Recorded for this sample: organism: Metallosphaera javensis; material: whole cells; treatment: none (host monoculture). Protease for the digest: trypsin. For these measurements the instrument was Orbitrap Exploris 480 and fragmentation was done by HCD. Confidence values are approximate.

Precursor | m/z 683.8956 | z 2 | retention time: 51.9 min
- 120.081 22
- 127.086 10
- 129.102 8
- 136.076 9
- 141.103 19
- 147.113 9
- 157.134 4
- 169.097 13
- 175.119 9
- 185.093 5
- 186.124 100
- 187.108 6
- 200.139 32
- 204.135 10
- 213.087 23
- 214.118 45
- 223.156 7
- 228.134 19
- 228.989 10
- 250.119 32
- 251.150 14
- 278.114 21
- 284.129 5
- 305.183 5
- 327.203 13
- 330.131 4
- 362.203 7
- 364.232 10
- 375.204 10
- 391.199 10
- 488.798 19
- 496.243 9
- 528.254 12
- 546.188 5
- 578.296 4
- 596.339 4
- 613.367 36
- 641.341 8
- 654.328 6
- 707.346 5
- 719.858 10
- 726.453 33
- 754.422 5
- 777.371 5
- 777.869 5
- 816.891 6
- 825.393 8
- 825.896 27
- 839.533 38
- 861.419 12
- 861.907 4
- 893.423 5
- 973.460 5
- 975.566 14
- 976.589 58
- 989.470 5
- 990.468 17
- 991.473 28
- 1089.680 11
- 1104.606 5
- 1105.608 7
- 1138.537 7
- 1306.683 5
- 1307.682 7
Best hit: NYIHLIPLVER
Conf.: 99%
Competing matches: none
Modified residues: none | Explained intensity: 34% | Bonds covered: 6 of 10 | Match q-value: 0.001 | Stretches of unproven order: N1-Y2, P7-E10
Annotated peaks:
- 120.081 22 [n/a]
- 127.086 10 [n/a]
- 129.102 8 [n/a]
- 136.076 9 [Imm-Y]
- 141.103 19 [n/a]
- 147.113 9 [n/a]
- 157.134 4 [n/a]
- 169.097 13 [n/a]
- 175.119 9 [y1]
- 185.093 5 [n/a]
- 186.124 100 [n/a]
- 187.108 6 [n/a]
- 200.139 32 [n/a]
- 204.135 10 [n/a]
- 213.087 23 [n/a]
- 214.118 45 [n/a]
- 223.156 7 [n/a]
- 228.134 19 [n/a]
- 228.989 10 [n/a]
- 250.119 32 [a2]
- 251.150 14 [n/a]
- 278.114 21 [b2]
- 284.129 5 [n/a]
- 305.183 5 [n/a]
- 327.203 13 [n/a]
- 330.131 4 [n/a]
- 362.203 7 [n/a]
- 364.232 10 [int. IHL]
- 375.204 10 [n/a]
- 391.199 10 [b3]
- 488.798 19 [y8 2+]
- 496.243 9 [n/a]
- 528.254 12 [b4]
- 546.188 5 [n/a]
- 578.296 4 [n/a]
- 596.339 4 [y5-NH3]
- 613.367 36 [y5]
- 641.341 8 [b5]
- 654.328 6 [n/a]
- 707.346 5 [n/a]
- 719.858 10 [n/a]
- 726.453 33 [y6]
- 754.422 5 [b6]
- 777.371 5 [n/a]
- 777.869 5 [n/a]
- 816.891 6 [n/a]
- 825.393 8 [n/a]
- 825.896 27 [n/a]
- 839.533 38 [y7]
- 861.419 12 [n/a]
- 861.907 4 [n/a]
- 893.423 5 [n/a]
- 973.460 5 [n/a]
- 975.566 14 [n/a]
- 976.589 58 [y8]
- 989.470 5 [n/a]
- 990.468 17 [n/a]
- 991.473 28 [n/a]
- 1089.680 11 [y9]
- 1104.606 5 [n/a]
- 1105.608 7 [n/a]
- 1138.537 7 [n/a]
- 1306.683 5 [n/a]
- 1307.682 7 [n/a]